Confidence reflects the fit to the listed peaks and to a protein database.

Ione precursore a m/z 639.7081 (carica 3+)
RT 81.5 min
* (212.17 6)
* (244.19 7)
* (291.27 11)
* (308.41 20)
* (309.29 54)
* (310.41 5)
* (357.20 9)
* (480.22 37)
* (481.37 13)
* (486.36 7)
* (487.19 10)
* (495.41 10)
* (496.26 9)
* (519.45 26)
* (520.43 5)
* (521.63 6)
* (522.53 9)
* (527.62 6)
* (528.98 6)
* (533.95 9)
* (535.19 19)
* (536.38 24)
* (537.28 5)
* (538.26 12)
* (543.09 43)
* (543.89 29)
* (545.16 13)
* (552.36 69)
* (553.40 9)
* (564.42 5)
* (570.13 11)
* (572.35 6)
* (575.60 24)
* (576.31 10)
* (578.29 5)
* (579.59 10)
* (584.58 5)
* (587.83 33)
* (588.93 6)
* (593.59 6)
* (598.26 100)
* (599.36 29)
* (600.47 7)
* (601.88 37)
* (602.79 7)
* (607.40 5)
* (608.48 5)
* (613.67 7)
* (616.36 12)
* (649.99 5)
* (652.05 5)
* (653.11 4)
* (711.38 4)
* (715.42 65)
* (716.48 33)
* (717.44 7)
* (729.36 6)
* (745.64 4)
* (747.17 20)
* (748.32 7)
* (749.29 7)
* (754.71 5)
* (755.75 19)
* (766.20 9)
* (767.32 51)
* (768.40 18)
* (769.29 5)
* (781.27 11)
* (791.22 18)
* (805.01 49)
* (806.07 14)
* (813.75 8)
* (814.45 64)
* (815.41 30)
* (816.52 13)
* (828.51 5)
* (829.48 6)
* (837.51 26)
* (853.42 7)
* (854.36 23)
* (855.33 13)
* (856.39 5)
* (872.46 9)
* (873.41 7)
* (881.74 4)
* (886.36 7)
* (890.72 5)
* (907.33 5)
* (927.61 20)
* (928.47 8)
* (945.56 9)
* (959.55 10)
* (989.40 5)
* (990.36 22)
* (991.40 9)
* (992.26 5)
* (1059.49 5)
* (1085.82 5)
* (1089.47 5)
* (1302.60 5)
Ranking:
#1 NELER[Label:13C(6)15N(4)]DSK[Label:13C(6)15N(2)]IVVPPLPGK[Label:13C(6)15N(2)] - 99%
PTMs: a heavy SILAC label on R5, a heavy SILAC label on K8 and a heavy SILAC label on K17; Formula: C66[13C]18H143N15[15N]8O26; Theoretical neutral mass: 1916.0941 Da; Precursor error: +4.3 ppm; Bond coverage: 11 of 16; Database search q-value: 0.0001; Taxon: Homo sapiens; Observed mass: 1916.102 Da
Ion assignments: 212.17: y2, 309.29: y3, 519.45: y5, 616.36: y6, 715.42: y7, 814.45: y8, 927.61: y9, 576.31: y11^2, 781.27: y14^2, 837.51: y15^2, 244.19: b2, 357.20: b3, 767.32: b6, 854.36: b7, 990.36: b8, 552.36: b9^2, 805.01: b14^2, 853.42: b15^2, 598.26: y6-18, 487.19: b8-17^2 or b8-18^2, 601.88: b10^2 or y16^3, 520.43: y5 M+1, 768.40: b6 M+1, 815.41: y8 M+1, 855.33: b7 M+1, 928.47: y9 M+1, 991.40: b8 M+1

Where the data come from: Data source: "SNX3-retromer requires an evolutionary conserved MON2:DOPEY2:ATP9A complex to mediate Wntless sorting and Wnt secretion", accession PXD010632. Sample origin: Homo sapiens. Sample conditions: strain: RPE-1; material: cell lysate; extract: GFP nanotrap immunoprecipitation; silac channels: GFP (light), GFP-SNX3 (medium), GFP-SNX12 (heavy). Enzyme: trypsin. The spectra come from LTQ Orbitrap Velos, and fragmentation was by CID. Fragments were measured at unit resolution, so match them within 0.5 m/z.